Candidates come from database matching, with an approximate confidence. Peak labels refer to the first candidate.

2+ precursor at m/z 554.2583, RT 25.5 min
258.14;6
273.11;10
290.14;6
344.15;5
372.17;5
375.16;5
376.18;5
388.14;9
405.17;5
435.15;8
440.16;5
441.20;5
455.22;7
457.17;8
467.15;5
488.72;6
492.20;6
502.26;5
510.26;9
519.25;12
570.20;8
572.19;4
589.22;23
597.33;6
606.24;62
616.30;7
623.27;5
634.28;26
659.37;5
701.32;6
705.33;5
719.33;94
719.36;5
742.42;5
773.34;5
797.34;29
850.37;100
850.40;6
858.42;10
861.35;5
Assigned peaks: 290.14 [y(2) +DR], 405.17 [y(3) +D], 492.20 [y(4) +S], 606.24 [y(5) +N], 719.33 [y(6) +L], 850.37 [y(7) +M], 258.14 [b(3) +SGI], 273.11 [y(2)-NH3], 388.14 [y(3)-NH3], 589.22 [y(5)-NH3], 701.32 [y(6)-H2O]
Candidate: SGIMLNSDDR [0.99]
Mods: none
Chemical formula: C43H74N14O18S
Theoretical neutral mass: 1106.5026 Da
Bond coverage: 6 of 9
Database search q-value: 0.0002
From protein: Alpha-2-macroglobulin-like (LOC113115113, A0A6P6QXH9)
Position in protein: 700-709

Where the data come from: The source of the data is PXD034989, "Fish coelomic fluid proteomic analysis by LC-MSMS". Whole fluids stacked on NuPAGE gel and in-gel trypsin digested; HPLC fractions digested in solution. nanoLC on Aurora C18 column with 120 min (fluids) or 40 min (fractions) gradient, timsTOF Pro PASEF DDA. The sample was digested using trypsin. The instrument used was timsTOF Pro.